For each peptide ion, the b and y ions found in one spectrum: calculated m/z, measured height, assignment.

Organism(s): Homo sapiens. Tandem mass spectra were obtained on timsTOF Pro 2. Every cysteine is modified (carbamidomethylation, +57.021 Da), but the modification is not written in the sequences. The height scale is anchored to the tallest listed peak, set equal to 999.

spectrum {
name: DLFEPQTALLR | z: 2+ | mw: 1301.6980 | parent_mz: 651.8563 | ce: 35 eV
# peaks
• 798.483 Th, 999 "y7"
• 573.372 Th, 625 "y5"
• 288.203 Th, 469 "y2"
• 472.324 Th, 443 "y4"
• 401.287 Th, 425 "y3"
• 229.118 Th, 272 "b2"
• 505.229 Th, 247 "b4"
• 1074.594 Th, 174 "y9"
• 701.430 Th, 138 "y6"
• 927.526 Th, 94 "y8"
• 376.187 Th, 91 "b3"
}

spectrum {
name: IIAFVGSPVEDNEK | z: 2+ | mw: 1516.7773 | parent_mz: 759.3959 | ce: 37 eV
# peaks
• 974.443 Th, 999 "y9"
• 298.213 Th, 405 "b3"
• 830.389 Th, 361 "y7"
• 917.421 Th, 353 "y8"
• 1291.616 Th, 312 "y12"
• 445.281 Th, 233 "b4"
• 1073.511 Th, 197 "y10"
• 227.175 Th, 192 "b2"
• 544.349 Th, 163 "b5"
• 505.225 Th, 138 "y4"
• 634.268 Th, 137 "y5"
• 1220.579 Th, 99 "y11"
• 601.371 Th, 89 "b6"
• 733.336 Th, 71 "y6"
• 688.403 Th, 69 "b7"
• 390.198 Th, 57 "y3"
• 1013.567 Th, 52 "b10"
• 785.456 Th, 45 "b8"
• 884.524 Th, 41 "b9"
• 1128.594 Th, 39 "b11"
• 1404.701 Th, 10 "y13"
• 1371.679 Th, 9 "b13"
}

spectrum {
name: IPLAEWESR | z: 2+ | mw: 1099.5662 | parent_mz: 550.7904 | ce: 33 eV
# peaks
• 777.353 Th, 999 "y6"
• 262.151 Th, 748 "y2"
• 524.308 Th, 625 "b5"
• 577.273 Th, 527 "y4"
• 706.315 Th, 496 "y5"
• 890.437 Th, 454 "y7"
• 987.489 Th, 61 "y8"
}

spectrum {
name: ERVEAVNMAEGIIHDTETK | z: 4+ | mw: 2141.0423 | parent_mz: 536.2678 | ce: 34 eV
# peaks
• 514.262 Th, 999 "b4"
• 585.299 Th, 395 "b5"
• 730.337 Th, 376 "y6"
• 798.410 Th, 352 "b7"
• 507.267 Th, 309 "y9^2+"
• 684.367 Th, 302 "b6"
• 607.307 Th, 295 "y11^2+"
• 929.451 Th, 224 "b8"
• 1013.526 Th, 197 "y9"
• 843.421 Th, 181 "y7"
• 478.251 Th, 178 "y4"
• 422.214 Th, 157 "y7^2+"
• 593.278 Th, 155 "y5"
• 377.203 Th, 131 "y3"
• 385.219 Th, 131 "b3"
• 286.151 Th, 117 "b2"
• 1142.569 Th, 109 "y10"
• 956.505 Th, 107 "y8"
• 365.672 Th, 74 "y6^2+"
}